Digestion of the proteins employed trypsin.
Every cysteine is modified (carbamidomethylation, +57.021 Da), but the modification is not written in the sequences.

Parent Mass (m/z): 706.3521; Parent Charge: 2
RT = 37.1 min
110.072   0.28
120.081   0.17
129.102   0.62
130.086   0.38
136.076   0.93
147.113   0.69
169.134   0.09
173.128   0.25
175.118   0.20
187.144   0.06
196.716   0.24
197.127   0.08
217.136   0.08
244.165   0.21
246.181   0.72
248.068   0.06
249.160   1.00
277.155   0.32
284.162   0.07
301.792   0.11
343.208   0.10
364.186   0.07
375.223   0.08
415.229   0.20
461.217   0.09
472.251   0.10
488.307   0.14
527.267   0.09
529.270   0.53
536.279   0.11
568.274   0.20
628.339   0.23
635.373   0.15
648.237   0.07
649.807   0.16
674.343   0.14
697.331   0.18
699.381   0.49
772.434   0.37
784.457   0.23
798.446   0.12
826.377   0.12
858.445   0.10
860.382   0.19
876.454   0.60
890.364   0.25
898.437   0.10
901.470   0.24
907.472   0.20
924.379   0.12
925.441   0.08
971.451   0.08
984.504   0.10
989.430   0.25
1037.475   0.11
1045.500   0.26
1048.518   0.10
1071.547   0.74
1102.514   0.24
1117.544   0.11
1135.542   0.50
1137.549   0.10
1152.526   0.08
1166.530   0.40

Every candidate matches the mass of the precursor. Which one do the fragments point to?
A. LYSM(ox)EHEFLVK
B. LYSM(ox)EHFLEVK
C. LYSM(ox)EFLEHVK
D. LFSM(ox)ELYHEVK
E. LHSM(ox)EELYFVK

Pick B, LYSM(ox)EHFLEVK.

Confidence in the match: very high, 99%
Marked peaks:
249.160 a2
136.076 imm Y
1071.547 y9-CH4SO
246.181 y2
147.113 y1
129.102 y1-H2O
1135.542 y9
130.086 y1-NH3
772.434 y6
277.155 b2
110.072 imm H
1102.514 b9-CH4SO
901.470 y7
568.274 y9²⁺
120.081 imm F
649.807 y10²⁺
635.373 y5
488.307 y4
536.279 y9-CH4SO²⁺
1037.475 b8
1048.518 y8
375.223 y3
364.186 b3
Another precursor seems to contribute: TVYRGPTTPVSCVAVGGPGNK, charge 3, m/z 706.37; its peaks: y4 415.229, y5 472.251, y6 529.270, y7 628.339, y8 699.381, y9 798.446, b8 876.454